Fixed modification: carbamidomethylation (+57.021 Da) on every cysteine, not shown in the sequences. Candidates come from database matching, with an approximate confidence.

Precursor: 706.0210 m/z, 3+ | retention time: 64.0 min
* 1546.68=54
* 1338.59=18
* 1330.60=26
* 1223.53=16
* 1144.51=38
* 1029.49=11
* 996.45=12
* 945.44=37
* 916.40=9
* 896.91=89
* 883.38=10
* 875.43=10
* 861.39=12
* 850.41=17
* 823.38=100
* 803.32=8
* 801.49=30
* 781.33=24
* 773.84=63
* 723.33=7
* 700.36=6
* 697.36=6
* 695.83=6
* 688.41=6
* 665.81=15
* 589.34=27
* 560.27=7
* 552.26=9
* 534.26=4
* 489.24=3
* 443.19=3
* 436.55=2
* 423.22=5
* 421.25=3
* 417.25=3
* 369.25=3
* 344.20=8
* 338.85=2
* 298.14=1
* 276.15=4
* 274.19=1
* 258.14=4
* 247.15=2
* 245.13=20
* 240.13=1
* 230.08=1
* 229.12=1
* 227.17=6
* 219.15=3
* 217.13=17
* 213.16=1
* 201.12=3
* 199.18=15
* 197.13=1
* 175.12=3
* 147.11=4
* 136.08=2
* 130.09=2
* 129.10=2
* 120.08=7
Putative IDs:
- LLPFVTDSVDLINDEFEK plus a sodium ion in place of a proton (+21.982 Da), site not determined	90%
Protein: Adenylosuccinate synthetase (PPAR00522_LOCUS1097, A0A7S0UPU2)
Fragment ions: y14++ = 823.38; y15++ = 896.91; y13++ = 773.84; y13+ = 1546.68; y9+ = 1144.51; y16++ = 945.44; y11+ = 1330.60; internal PF = 245.13; internal PF-CO = 217.13; a2+ = 199.18; y11++ = 665.81; y7+ = 916.40; y4+ = 552.26; internal PFV = 344.20; internal PFVTD = 560.27; y12++ = 723.33; Imm-F = 120.08; b2+ = 227.17; y3+ = 423.22; y2-H2O+ = 258.14; y1+ = 147.11; y2+ = 276.15; y4-H2O+ = 534.26; internal FV-CO = 219.15; internal VT = 201.12; y1-H2O+ = 129.10; y1-NH3+ = 130.09; internal FV = 247.15; internal DL = 229.12

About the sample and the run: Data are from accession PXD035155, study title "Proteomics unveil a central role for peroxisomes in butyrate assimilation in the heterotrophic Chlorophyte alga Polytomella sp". The sample was sourced from Polytomella sp. SAG 198.80. Peptides were produced with trypsin as the protease. Tandem mass spectra were obtained on Q Exactive HF.